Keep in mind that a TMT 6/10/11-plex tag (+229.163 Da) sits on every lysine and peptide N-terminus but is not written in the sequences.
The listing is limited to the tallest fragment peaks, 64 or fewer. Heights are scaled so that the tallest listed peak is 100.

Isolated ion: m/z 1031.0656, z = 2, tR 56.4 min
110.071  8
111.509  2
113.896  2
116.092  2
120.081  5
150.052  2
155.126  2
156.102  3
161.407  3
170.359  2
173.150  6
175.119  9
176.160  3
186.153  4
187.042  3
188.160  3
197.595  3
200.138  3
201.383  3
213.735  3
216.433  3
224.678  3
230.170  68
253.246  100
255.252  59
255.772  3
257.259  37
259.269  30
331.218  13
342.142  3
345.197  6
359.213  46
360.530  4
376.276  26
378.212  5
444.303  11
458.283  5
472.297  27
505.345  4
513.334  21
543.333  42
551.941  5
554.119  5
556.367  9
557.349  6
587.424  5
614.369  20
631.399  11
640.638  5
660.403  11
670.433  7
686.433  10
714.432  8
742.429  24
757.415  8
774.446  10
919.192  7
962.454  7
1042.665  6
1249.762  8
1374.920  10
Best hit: ELAAQFGNNLNFHK (confident, 99%)
Mods: only the fixed ones; Calculated monoisotopic mass: 2060.1209 Da; Explained intensity: 45%; Bond coverage: 9 of 13; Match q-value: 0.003; Protein: UDP-glucose 4-epimerase (KIW84_025439, A0A9D5BDK5); Residues: 89-102; Organism: Pisum sativum; Measured neutral mass: 2060.117 Da
Fragment ions: 110.07 (H immonium) | 120.08 (F immonium) | 230.17 (cleaved tag) | 331.22 (a1) | 359.21 (b1) | 376.28 (y1) | 444.30 (a2) | 472.30 (b2) | 513.33 (y2) | 543.33 (b3) | 614.37 (b4) | 660.40 (y3) | 714.43 (a5) | 742.43 (b5) | 757.42 (y4-NH3) | 774.45 (y4)

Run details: Sample organism: Lathyrus oleraceus subsp. oleraceus. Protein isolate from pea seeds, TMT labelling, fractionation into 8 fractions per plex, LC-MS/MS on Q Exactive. Conditions of this sample: material: seed protein isolate. The protease here was trypsin. Acquisition was done on Q Exactive.